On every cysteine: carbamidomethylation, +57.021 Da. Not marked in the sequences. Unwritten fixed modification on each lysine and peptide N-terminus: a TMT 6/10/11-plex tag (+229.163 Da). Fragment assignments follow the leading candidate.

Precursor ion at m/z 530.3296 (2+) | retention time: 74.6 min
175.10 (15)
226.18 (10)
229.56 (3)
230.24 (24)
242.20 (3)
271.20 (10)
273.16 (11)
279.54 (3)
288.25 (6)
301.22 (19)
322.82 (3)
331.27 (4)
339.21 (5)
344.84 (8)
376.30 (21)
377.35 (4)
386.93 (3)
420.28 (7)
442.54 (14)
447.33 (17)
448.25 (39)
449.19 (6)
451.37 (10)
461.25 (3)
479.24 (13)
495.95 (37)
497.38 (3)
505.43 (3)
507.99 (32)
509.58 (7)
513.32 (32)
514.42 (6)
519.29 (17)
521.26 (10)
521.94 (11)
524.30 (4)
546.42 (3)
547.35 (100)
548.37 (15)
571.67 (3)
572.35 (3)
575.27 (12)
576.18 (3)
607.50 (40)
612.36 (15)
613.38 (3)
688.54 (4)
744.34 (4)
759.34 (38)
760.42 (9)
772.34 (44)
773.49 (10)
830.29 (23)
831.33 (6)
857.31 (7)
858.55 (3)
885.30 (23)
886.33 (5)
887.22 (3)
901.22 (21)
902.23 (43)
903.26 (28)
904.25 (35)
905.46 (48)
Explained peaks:
175.10 → y1 +R
288.25 → y2 +L
513.32 → y4 +PQ
612.36 → y5 +V
759.34 → y6 +F
301.22 → b1 +A
448.25 → b2 +F
547.35 → b3 +V
772.34 → b5 +PQ
271.20 → y2-17
273.16 → a1
420.28 → a2
519.29 → a3
521.26 → prec-18(2+)
449.19 → b2 iso1
514.42 → y4 iso1
548.37 → b3 iso1
613.38 → y5 iso1
760.42 → y6 iso1
773.49 → b5 iso1
Leading candidate: AFVPQLR 95%
Modified residues: only the fixed ones; Matched intensity: 43%; Organism: Homo sapiens; Residues whose order the peaks leave open: P4-Q5

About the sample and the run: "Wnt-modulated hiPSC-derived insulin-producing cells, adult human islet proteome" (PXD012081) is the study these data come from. Organism(s): Homo sapiens. Enzyme used for proteolysis: trypsin. Acquired on Orbitrap Fusion with CID. Fragment masses are of low resolution, good to about 0.5 m/z.